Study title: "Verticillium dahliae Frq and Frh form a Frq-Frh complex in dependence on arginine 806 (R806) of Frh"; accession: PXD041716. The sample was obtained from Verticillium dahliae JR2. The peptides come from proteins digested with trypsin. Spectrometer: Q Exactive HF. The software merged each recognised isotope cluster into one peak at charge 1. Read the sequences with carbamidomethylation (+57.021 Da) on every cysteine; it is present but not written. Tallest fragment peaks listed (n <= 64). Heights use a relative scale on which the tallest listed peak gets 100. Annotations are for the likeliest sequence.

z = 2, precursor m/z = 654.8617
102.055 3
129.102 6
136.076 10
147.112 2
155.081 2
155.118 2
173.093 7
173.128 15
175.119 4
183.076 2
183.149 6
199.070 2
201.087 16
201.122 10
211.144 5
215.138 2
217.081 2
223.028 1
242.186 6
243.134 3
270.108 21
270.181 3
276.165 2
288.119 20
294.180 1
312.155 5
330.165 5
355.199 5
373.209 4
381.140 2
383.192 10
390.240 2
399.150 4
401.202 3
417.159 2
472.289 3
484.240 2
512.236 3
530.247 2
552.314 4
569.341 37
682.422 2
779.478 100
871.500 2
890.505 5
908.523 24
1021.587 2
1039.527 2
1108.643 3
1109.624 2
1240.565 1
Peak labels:
y1	175.119
y2	276.165
y4	472.289
y5	569.341
y6	682.422
y7	779.478
y7^2	390.240
y8	908.523
y10	1108.643
b2	201.087
b3	288.119
b4	401.202
b5	530.247
y5-17	552.314
y8-18	890.505
b2-18	183.076
b3-18	270.108
b4-18	383.192
b5-18	512.236
a2	173.093
a4	373.209
SI-28 internal	173.128
PL-28 internal	183.149
ES-18 internal	199.070
SI internal	201.122
PL internal	211.144
IE-28 internal	215.138
ES internal	217.081
IE internal	243.134
PPV internal	294.180
ESI-18 internal	312.155
ESI internal	330.165
E immonium	102.055
Sequence: AESIEPLPPVTR
Reliability: firm
Other possibilities: none found
Modifications: none | Theoretical neutral mass: 1307.7085 Da | Share of listed intensity explained: 86% | Bond coverage: 9 of 11 | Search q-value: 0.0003 | Neutral mass: 1307.709 Da